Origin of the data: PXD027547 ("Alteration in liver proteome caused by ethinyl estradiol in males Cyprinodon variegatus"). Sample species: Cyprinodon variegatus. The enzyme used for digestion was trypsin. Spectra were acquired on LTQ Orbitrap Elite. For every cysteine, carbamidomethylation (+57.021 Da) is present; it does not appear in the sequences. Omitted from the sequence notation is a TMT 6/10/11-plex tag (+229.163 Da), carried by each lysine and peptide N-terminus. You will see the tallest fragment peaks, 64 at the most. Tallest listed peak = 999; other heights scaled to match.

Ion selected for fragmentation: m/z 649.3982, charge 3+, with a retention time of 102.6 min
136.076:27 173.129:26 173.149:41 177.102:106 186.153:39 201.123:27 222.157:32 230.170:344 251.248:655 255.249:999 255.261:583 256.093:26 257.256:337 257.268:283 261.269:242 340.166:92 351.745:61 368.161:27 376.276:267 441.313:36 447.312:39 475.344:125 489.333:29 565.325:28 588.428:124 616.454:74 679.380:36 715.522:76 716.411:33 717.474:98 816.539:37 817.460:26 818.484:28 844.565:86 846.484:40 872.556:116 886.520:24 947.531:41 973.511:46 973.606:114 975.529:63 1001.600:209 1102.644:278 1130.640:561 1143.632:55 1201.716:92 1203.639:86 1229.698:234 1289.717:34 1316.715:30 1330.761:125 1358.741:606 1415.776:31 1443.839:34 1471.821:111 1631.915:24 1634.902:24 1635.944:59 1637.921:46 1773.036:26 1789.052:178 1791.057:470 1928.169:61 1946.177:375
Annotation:
  1358.74 b8
  1130.64 b6
  1946.18 prec
  230.17 whole tag
  1102.64 a6
  376.28 y1
  1229.70 b7
  1001.60 b5
  475.34 y2
  1330.76 a8
  588.43 y3
  872.56 b4
  973.61 a5
  1471.82 b9
  717.47 y4
  1201.72 a7
  844.57 a4
  715.52 a3
  616.45 a2
  816.54 y5
  1443.84 a9
Possible sequences:
1) GKVEEEVELVK (99%)
Modified residues: only the fixed ones | Molecular formula: C79[13C]12H155N16[15N]3O26 | Error: +1.2 ppm | Intensity explained: 44% | Bonds covered: 7 of 10 | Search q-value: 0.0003